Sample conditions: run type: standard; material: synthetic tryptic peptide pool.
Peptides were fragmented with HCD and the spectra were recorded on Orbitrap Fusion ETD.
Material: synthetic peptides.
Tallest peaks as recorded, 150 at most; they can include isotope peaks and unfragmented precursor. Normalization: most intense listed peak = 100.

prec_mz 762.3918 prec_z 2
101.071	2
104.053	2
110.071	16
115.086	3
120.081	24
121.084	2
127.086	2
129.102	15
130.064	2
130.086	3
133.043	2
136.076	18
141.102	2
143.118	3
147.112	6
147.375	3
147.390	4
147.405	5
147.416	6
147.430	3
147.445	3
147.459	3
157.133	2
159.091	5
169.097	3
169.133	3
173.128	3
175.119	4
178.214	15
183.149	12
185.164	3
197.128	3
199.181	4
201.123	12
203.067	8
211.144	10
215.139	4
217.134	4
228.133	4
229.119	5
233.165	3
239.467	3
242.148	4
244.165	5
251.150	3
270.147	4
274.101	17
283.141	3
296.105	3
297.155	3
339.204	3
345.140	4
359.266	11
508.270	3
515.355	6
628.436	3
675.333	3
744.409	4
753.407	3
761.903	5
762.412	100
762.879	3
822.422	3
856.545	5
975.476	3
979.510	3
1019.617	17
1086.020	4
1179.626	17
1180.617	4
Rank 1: SDAAC(cam)YDLLGVLVK [almost certain, 99%]
Formula: C67H110N16O22S | Monoisotopic mass: 1522.7701 Da | Matched intensity: 28% | Backbone bonds with an ion: 9 of 13 | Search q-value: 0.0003 | Precursor neutral mass: 1522.769 Da
Annotated peaks:
129.102 → y1-H2O
130.086 → y1-NH3
133.043 → imm(C(cam))
136.076 → imm(Y)
147.112 → y1
203.067 → b2
274.101 → b3
345.140 → b4
359.266 → y3
515.355 → y5
628.436 → y6
856.545 → y8
1019.617 → y9
1179.626 → y10
1180.617 → y10 iso1